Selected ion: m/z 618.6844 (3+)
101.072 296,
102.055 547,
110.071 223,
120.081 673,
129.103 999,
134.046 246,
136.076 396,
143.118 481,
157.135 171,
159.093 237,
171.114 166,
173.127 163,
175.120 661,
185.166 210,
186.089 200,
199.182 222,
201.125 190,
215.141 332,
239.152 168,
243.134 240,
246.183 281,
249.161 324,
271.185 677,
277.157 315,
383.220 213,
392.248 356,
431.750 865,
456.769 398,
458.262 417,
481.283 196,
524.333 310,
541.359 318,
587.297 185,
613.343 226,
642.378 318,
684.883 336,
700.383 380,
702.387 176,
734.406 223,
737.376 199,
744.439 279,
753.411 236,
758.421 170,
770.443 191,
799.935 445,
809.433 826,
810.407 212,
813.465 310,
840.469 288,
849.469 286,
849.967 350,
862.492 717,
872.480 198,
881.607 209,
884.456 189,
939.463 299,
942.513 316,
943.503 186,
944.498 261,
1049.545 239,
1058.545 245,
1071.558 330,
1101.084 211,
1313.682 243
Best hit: VRAMEIIEELEPLRR
Reliability: secure, 99%
Formula: C80H140N24O24S; Calculated monoisotopic mass: 1853.0193 Da; Mass error: +6.5 ppm; Share of listed intensity explained: 35%; Bonds covered: 9 of 14; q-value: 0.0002; From protein: Anthranilate synthase component 1 (SAMN02745219_02008, A0A1M6HGA7); Position in protein: 466-480
Peak assignments: 175.120: y1 +R; 541.359: y4 +PLR; 271.185: y4 2+; 392.248: y6 2+ +LE; 456.769: y7 2+ +E; 799.935: y13 2+; 458.262: b4; 587.297: b5 +E; 700.383: b6 +I; 813.465: b7 +I; 942.513: b8 +E; 1071.558: b9 +E; 1313.682: b11 +LE; 840.469: b14 2+ +PLR; 524.333: y4-NH3; 239.152: b2-NH3; 120.081: b2-NH3 2+; 753.411: b13-H2O 2+; 102.055: imm(E)

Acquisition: This one is from Desulfofundulus sp. TPOSR. Sample conditions: strain: TPOSR (DSM 110707); genome: GCF_011393055.1; material: cells; treatment: lactate (20 mM) as electron donor; time: mid-exponential phase. Peptides were produced with trypsin as the protease. Instrument = Orbitrap Exploris 480; fragmentation = HCD.